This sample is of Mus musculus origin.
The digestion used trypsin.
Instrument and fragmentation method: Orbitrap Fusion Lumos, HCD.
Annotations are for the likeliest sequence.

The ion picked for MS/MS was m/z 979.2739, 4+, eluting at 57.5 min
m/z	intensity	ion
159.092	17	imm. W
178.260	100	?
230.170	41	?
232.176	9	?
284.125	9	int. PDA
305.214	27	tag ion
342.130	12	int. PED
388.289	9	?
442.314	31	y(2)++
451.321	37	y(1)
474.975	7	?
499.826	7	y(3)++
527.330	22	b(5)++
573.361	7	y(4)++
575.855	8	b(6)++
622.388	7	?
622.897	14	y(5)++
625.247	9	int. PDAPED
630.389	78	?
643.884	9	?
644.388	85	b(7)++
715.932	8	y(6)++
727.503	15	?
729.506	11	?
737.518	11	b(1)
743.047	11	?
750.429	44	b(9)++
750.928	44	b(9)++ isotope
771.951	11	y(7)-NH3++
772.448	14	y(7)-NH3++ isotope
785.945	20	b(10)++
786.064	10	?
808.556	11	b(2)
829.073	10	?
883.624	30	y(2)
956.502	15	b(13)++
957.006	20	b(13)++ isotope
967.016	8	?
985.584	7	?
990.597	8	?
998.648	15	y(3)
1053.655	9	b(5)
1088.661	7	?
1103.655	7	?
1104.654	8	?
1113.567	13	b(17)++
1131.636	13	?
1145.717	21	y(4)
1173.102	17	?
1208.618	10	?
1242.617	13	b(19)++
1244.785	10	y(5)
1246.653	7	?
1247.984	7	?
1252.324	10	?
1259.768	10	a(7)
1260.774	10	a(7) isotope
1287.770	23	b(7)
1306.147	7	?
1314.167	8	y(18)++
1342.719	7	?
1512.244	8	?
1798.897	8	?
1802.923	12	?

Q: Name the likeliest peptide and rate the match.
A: (tmtpro)-K(tmtpro)ASTGPHPDAPEDAGADEEWVFDK(tmtpro)K(tmtpro), 99%

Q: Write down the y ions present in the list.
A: y1, y2, y3, y4, y5, y6 and y18.

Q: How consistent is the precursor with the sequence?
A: Theoretical m/z 979.2733; mass error +0.6 ppm.